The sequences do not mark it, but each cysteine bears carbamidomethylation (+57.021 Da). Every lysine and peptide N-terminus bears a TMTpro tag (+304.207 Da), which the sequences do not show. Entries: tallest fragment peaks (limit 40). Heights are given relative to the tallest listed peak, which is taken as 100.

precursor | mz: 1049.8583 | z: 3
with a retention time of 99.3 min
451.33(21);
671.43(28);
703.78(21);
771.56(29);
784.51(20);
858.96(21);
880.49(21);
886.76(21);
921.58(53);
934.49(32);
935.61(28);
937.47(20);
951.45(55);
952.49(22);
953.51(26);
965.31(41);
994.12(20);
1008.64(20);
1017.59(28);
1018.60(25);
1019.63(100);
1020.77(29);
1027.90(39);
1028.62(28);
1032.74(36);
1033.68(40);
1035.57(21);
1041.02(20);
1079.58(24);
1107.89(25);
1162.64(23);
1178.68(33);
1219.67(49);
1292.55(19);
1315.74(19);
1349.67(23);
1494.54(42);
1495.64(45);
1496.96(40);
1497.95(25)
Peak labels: 451.33 is y1, 771.56 is y3, 934.49 is y4, 1033.68 is y5, 1162.64 is y6, 1219.67 is y7, 880.49 is b5, 951.45 is b6, 1292.55 is b9, 965.31 is b15²⁺, 1107.89 is b18²⁺, 952.49 is b6 13C
Best hit: CSSLQAPIMLLSGHEGEVYCCK
Posterior probability: 90%
Mods: only the fixed ones
Theoretical neutral mass: 3146.5518 Da
Intensity explained: 31%
Backbone bonds with an ion: 9 of 21
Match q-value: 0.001
From protein: U5 small nuclear ribonucleoprotein 40 kDa protein (Snrnp40, D4A944)
Order not fixed by the main ion series: C1-Q5, P7-M9, L10-E15

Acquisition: In terms of species, the sample is from Rattus norvegicus. Study of how the GLP-1 receptor agonist liraglutide changes the proteome and phosphoproteome of the rat neurointermediate lobe of the pituitary. Male and female rats received liraglutide or saline vehicle, either once (4 h) or daily for 14 days. Samples were TMT-labelled, pooled and fractionated. Experimental condition: material: neurointermediate lobe of pituitary; strain: Sprague Dawley; fraction: 12. The protein sample was treated with trypsin for digestion. Setup: Orbitrap Fusion Lumos, CID. Fragment masses are of low resolution, good to about 0.5 m/z.